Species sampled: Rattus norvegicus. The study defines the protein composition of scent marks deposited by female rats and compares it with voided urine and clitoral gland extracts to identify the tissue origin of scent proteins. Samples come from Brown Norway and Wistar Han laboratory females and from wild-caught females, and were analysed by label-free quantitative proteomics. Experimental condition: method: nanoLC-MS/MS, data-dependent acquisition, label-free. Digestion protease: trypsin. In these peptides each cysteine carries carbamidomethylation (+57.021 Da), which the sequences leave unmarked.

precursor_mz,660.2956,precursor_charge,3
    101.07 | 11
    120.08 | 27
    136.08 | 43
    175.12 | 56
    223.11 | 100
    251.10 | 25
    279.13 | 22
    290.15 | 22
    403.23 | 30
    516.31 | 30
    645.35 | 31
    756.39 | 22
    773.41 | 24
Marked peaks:
175.12  y1 +R
290.15  y2 +D
403.23  y3 +L
516.31  y4 +L
645.35  y5 +E
773.41  y6 +Q
251.10  b2 +SY
756.39  y6-NH3
223.11  a2
101.07  imm. Q
136.08  imm. Y
Sequence: SYSYM(+15.99)SQEDVQELLDR
Confidence: 90%
Could also be: none
Mods: oxidation on M5; Calculated monoisotopic mass: 1977.8626 Da; Stretches of unproven order: S1-Y2, S3-V10